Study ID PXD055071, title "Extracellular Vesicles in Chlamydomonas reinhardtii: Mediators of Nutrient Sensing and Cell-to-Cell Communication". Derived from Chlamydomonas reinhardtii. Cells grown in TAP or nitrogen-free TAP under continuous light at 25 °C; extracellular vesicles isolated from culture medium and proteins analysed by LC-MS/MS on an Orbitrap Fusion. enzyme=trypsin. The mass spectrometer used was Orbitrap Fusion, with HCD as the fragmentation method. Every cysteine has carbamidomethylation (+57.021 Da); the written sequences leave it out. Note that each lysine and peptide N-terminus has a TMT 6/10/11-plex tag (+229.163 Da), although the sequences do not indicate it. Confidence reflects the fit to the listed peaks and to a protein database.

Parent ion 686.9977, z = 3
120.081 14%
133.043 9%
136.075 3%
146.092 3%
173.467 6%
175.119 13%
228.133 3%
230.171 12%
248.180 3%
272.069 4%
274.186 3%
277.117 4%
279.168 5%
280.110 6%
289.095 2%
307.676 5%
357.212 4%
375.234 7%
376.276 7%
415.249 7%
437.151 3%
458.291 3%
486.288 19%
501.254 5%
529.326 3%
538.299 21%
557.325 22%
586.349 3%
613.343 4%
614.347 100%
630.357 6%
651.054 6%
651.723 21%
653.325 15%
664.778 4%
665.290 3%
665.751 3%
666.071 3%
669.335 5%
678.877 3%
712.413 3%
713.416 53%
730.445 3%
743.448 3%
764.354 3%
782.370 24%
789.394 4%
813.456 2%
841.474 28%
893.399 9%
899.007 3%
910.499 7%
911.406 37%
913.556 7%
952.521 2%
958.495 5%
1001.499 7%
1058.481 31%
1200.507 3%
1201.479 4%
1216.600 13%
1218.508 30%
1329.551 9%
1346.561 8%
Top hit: GQAAGVQCFEEDYTVR
Match confidence: high
Other possibilities: none
Molecular formula: C85[13C]4H136N23[15N]O30S
Monoisotopic mass: 2057.9679 Da
Explained intensity: 77%
Bond coverage: 14 of 15
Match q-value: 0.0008
Source protein: Chitinase (CHLRE_01g002787v5, A0A2K3E4S5)
Position in protein: 128-143
Stretches of unproven order: G1-Q2
Identified fragments: 175.119 -> y1, 274.186 -> y2, 375.234 -> y3, 538.299 -> y4, 653.325 -> y5, 782.370 -> y6, 911.406 -> y7, 1058.481 -> y8, 1218.508 -> y9, 1346.561 -> y10, 415.249 -> b2, 486.288 -> b3, 557.325 -> b4, 614.347 -> b5, 713.416 -> b6, 841.474 -> b7, 1001.499 -> b8, 764.354 -> y6-H2O, 893.399 -> y7-H2O, 1200.507 -> y9-H2O, 1201.479 -> y9-NH3, 1329.551 -> y10-NH3, 664.778 -> y10-H2O++, 458.291 -> a3, 586.349 -> a5, 228.133 -> internal-VQ, 277.117 -> internal-FE, 289.095 -> internal-QC, 437.151 -> internal-CFE, 120.081 -> immonium F, 133.043 -> immonium C(cam), 136.075 -> immonium Y, 230.171 -> whole tag